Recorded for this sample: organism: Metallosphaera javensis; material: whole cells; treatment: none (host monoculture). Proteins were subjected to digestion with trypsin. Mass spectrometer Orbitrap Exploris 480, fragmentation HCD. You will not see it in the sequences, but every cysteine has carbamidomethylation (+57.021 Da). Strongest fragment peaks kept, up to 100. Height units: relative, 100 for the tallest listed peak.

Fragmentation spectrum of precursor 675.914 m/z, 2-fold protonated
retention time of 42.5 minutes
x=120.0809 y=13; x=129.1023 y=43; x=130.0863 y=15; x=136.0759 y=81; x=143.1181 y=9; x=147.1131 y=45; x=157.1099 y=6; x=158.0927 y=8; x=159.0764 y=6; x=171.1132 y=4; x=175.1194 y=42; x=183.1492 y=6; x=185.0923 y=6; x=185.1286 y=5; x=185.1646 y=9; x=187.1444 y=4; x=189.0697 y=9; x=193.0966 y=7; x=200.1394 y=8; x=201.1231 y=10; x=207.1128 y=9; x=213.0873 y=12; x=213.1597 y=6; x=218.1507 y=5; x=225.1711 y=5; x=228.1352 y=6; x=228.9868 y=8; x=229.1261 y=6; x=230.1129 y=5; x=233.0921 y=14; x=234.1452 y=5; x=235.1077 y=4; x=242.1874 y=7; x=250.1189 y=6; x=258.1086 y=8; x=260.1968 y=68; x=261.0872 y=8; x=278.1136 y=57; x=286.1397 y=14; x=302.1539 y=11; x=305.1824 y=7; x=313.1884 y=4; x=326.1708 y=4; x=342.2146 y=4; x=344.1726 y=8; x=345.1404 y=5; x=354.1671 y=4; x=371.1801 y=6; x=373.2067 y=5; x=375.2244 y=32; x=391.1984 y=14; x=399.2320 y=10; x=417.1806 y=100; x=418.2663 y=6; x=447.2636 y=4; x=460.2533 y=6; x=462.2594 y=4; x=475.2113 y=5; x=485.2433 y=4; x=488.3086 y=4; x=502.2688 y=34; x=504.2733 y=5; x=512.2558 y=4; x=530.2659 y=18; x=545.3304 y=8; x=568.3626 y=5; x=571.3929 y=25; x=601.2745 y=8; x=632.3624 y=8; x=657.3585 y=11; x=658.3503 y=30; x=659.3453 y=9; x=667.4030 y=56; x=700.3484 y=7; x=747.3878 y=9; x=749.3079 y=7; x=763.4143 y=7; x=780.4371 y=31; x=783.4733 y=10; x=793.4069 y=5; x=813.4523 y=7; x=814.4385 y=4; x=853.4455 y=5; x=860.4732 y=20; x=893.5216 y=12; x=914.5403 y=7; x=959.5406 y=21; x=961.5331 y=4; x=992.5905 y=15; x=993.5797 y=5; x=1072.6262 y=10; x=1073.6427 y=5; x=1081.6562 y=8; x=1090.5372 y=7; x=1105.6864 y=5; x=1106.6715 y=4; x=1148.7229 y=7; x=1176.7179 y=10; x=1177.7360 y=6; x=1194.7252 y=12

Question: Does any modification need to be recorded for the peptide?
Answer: No, there is none to report.

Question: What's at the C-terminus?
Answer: Residue: arginine (R).

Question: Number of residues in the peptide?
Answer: Residues: 12.

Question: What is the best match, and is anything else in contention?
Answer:
* RIGIQPDIVIAR (confident)

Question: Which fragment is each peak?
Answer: y1-H2O+ at 157.1099; y1-NH3+ at 158.0927; y1+ at 175.1194; y2-NH3+ at 229.1261; int(PDI) at 326.1708; y3-NH3+ at 342.2146; b8++ at 447.2636; b5+ at 568.3626; y5+ at 571.3929; precursor-NH3++ at 667.4030; b7-NH3+ at 763.4143; b7+ at 780.4371; y7+ at 783.4733; b8+ at 893.5216; b9+ at 992.5905; b10+ at 1105.6864; a11+ at 1148.7229; b11+ at 1176.7179; y11+ at 1194.7252